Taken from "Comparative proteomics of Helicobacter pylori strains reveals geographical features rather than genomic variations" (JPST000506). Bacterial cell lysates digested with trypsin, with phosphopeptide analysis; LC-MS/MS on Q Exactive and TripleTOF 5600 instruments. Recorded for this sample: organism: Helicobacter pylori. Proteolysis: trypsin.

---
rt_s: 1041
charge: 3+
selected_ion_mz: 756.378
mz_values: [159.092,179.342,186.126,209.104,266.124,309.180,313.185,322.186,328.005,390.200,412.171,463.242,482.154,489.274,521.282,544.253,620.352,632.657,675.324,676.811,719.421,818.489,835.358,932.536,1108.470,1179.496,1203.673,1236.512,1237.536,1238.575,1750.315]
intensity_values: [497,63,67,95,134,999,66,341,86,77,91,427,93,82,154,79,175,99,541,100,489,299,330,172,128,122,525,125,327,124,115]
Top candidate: IAHQAVVVNVGASWC[Carbamidomethyl]PDC[Carbamidomethyl]RK - 0.99
Share of listed intensity explained: 58%; Bond coverage: 12 of 19; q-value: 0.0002; Measured neutral mass: 2266.112 Da; Residues whose order the peaks leave open: I1-H3, Q4-A5, S13-W14, P16-D17, C18-K20
Fragment matches:
159.092: W immonium
209.104: internal-AH
266.124: internal-HQ
313.185: internal-VVN
322.186: b3
463.242: y3
521.282: b5
620.352: b6
675.324: y5
719.421: b7
818.489: b8
835.358: y6
932.536: b9
1108.470: y8
1179.496: y9
1236.512: y10